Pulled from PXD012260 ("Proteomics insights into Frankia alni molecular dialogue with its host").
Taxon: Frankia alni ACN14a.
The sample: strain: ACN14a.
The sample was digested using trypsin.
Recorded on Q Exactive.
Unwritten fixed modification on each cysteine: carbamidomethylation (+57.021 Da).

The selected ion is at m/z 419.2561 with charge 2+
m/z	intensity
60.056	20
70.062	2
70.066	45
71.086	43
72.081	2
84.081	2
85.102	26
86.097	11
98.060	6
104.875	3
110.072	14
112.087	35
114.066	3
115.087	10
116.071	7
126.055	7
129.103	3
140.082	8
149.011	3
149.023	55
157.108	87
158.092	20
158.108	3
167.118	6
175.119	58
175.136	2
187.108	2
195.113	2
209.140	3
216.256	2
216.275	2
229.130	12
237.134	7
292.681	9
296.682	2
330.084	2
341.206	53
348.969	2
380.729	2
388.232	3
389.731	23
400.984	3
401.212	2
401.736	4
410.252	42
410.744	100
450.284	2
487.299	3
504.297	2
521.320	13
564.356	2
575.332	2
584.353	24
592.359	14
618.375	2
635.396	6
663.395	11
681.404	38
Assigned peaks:
immonium P: 70.066
immonium V: 72.081
immonium R-NH3: 112.087
y1-H2O: 157.108
y1-NH3: 158.092
internal PP-CO: 167.118
y1: 175.119
internal PP: 195.113
y2-NH3: 229.130
b2-NH3: 237.134
y6(2+): 292.681
b6(2+): 296.682
y7(2+): 341.206
y4: 388.232
prec-H2O(2+): 410.252
prec-NH3(2+): 410.744
b4: 450.284
y5: 487.299
b5-NH3: 504.297
b5: 521.320
b6-NH3: 575.332
y6: 584.353
b6: 592.359
a7: 635.396
b7: 663.395
y7: 681.404
Sequence: RPPVAAAR (confidence 0.99)
Modifications: none | Molecular formula: C36H64N14O9 | Calculated mass: 836.4981 Da | Precursor error: -0.5 ppm | Explained intensity: 68% | Backbone bonds with an ion: 7 of 7 | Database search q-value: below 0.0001 | Protein match: 2-methylcitrate dehydratase 2 (prpD, Q0RFS8) | Location: 46-53 | Taxon: Frankia alni | Measured neutral mass: 836.498 Da | Residues whose order the peaks leave open: none